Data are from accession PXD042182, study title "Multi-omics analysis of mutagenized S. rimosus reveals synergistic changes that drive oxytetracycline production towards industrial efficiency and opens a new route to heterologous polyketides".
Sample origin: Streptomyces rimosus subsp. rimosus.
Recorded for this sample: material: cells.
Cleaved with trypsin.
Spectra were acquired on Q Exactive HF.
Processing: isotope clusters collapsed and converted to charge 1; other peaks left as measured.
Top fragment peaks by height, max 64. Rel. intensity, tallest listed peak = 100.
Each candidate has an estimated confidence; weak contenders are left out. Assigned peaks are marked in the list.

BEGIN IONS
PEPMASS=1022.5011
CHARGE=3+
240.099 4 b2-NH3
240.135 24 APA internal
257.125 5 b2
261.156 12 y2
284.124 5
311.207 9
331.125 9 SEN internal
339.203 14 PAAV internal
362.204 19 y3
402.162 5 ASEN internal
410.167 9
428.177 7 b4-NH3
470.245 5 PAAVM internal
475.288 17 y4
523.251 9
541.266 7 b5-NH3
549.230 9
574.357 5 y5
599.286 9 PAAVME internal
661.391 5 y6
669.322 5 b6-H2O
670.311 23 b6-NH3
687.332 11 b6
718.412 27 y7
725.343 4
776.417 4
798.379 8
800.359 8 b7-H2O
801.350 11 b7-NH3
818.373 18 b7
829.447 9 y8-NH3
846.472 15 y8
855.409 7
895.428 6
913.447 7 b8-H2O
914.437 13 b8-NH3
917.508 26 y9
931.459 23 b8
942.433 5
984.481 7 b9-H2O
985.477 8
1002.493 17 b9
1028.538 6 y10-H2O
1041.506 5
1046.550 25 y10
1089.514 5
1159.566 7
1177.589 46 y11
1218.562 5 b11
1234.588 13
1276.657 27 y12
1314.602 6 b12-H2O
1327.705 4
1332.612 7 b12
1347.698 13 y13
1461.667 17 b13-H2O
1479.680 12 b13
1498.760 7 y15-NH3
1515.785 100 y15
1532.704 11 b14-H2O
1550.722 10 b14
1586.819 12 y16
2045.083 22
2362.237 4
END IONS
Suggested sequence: QQSTLEMIASENFAPAAVMEAQGSVLTNK (very high, 99%)
Calculated monoisotopic mass: 3064.4845 Da
Mass error: -1.0 ppm
Bonds covered: 21 of 28
From protein: Serine hydroxymethyltransferase (glyA1, A0ABY3YXY0)
Residues: 26-54
Taxon: Streptomyces rimosus